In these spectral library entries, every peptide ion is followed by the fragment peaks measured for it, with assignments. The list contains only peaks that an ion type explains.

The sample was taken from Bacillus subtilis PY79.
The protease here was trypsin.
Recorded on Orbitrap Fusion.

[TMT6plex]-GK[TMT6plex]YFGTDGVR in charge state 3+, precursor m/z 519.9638
1557.884 -> I=1000 (parent)
1227.681 -> I=856 (b7)
331.210 -> I=652 (y3)
1284.696 -> I=542 (b8)
230.171 -> I=400 (tag ion)
175.119 -> I=295 (y1)
1011.604 -> I=122 (b5)
779.518 -> I=121 (a3)
807.511 -> I=120 (b3)
954.584 -> I=116 (b4)
926.589 -> I=107 (a4)
1112.656 -> I=106 (b6)
1084.659 -> I=104 (a6)
914.438 -> I=87 (y8)
751.375 -> I=80 (y7)
604.307 -> I=76 (y6)
616.456 -> I=68 (a2)
Reliability: near certain, 99%